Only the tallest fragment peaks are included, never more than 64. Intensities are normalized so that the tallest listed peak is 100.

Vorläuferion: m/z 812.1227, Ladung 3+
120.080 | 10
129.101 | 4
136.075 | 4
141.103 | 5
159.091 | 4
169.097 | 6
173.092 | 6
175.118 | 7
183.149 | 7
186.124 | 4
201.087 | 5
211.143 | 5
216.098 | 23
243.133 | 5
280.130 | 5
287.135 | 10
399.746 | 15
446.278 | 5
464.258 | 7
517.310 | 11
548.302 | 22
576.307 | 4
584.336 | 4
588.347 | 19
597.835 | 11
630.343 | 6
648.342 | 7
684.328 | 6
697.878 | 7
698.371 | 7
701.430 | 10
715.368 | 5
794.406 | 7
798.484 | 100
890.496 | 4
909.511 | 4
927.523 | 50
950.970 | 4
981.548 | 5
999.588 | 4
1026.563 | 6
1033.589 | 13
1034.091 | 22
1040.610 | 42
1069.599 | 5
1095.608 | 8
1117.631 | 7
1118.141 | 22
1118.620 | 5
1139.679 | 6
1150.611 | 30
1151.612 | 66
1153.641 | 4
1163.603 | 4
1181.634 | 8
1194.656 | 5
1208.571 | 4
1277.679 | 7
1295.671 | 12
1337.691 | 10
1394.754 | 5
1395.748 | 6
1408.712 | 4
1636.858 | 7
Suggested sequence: EAPAPLRFEGLNVLEPLAATGLR
Match confidence: 99%
Chemical formula: C110H180N30O32
Error: +3.4 ppm
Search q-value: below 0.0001
Source protein: tRNA (guanine(26)-N(2))-dimethyltransferase (TGME49_267480, S8EVU0)
Location: 94-116
Order not fixed by the main ion series: E1-A2, P3-A4, P5-L11, T20-L22
Fragment matches: y1 = 175.118; y4 = 446.278; y5 = 517.310; y6 = 588.347; y7 = 701.430; y8 = 798.484; y8++ = 399.746; y9 = 927.523; y10 = 1040.610; y11 = 1139.679; y19++ = 1033.589; y21++ = 1117.631; b2 = 201.087; b11 = 1181.634; b12 = 1295.671; b12++ = 648.342; b13 = 1394.754; b13++ = 697.878; b15 = 1636.858; y9-H2O = 909.511; b3-H2O = 280.130; b12-H2O = 1277.679; a2 = 173.092; a11 = 1153.641; int(AP-CO) = 141.103; int(AP) = 169.097; int(PL-CO) = 183.149; int(PL) = 211.143; int(LE) = 243.133; immonium F = 120.080; y19++ M+1 = 1034.091; b13 M+1 = 1395.748

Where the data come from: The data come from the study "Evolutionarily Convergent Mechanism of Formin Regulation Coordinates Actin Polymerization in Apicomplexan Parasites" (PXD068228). The sample was obtained from Toxoplasma gondii ME49. Digestion was done with trypsin. For these measurements the instrument was Orbitrap Eclipse.